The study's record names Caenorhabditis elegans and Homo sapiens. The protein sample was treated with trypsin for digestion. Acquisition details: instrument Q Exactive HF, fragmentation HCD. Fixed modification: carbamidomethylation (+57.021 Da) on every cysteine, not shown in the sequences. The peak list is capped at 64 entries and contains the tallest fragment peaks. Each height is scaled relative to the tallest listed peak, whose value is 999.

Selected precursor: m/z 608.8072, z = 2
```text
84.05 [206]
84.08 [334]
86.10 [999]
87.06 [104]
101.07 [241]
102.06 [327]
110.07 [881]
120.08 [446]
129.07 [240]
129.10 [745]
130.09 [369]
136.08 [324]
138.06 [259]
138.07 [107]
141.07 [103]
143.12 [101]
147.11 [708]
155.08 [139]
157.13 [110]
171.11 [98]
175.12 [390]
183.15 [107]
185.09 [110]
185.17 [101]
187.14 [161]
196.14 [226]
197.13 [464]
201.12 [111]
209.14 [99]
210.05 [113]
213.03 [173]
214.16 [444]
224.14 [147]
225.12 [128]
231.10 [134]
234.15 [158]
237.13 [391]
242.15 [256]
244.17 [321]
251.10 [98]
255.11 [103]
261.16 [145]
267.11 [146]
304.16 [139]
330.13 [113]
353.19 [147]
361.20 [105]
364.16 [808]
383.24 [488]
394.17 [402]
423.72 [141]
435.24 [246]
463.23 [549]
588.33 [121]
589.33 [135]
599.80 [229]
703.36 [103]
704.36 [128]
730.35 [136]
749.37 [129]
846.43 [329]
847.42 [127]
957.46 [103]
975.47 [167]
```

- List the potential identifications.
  {"QIEPSGLEESK": "99%"}

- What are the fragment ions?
  147.11 (y1), 234.15 (y2), 749.37 (y7), 846.43 (y8), 423.72 (y8^2), 975.47 (y9), 242.15 (b2), 129.10 (y1-H2O), 130.09 (y1-NH3), 957.46 (y9-H2O), 224.14 (b2-H2O), 225.12 (b2-NH3), 353.19 (b3-H2O), 101.07 (a1), 214.16 (a2), 599.80 (precursor-H2O^2), 84.05 (immonium E-H2O), 84.08 (immonium K-NH3), 86.10 (immonium L/I), 102.06 (immonium E)